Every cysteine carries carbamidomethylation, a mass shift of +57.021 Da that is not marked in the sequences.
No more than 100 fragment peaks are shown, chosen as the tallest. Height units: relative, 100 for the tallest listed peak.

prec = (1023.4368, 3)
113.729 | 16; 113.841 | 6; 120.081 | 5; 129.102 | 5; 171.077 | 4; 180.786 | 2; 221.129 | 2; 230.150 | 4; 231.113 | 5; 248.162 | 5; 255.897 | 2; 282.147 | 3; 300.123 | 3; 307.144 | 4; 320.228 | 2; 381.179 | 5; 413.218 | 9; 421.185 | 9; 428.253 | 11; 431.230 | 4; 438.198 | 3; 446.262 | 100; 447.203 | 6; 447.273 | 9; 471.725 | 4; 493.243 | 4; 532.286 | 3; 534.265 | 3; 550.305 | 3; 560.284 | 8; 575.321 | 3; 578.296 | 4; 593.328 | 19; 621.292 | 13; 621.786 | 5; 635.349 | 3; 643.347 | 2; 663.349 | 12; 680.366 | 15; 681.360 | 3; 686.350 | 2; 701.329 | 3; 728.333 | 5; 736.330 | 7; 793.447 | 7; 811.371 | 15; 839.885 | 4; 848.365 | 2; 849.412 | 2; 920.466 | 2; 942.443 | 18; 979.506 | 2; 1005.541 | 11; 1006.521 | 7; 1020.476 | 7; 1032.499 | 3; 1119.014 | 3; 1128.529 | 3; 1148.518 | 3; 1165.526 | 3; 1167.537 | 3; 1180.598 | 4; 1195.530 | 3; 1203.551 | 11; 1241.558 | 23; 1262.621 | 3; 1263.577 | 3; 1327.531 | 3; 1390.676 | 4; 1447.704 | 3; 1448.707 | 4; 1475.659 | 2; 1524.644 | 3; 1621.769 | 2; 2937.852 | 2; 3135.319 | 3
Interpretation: TDTKPVQMMNM(+15.99)EATFCM(+15.99)GNIDSINCK (0.70) or TDTKPVQMM(+15.99)NMEATFCM(+15.99)GNIDSINCK (0.05) or TDTKPVQM(+15.99)MNMEATFCM(+15.99)GNIDSINCK (0.05)
From protein: Serpin B5 (SERPINB5, P36952); Taxon: Homo sapiens; Neutral mass: 3067.289 Da
Fragment ions (top candidate): 621.29 [y5] | 421.19 [y3] | 736.33 [y6] | 1020.48 [y9] | 129.10 [y1-H2O] | 120.08 [imm F] | 307.14 [y2] | 300.12 [b3-H2O] | 1167.54 [y10] | 1327.53 [y11] | 534.27 [y4] | 1128.53 [b10-H2O] | 1032.50 [b9] | 1475.66 [b13-H2O] | 849.41 [y7]

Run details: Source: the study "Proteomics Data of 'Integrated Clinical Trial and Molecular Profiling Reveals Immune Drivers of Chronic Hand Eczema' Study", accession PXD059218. Source species: Homo sapiens. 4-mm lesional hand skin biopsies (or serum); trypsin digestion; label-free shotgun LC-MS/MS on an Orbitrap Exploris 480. Experimental condition: material: skin. Digestion enzyme: trypsin. Spectra were recorded on Orbitrap Exploris 480 using HCD fragmentation.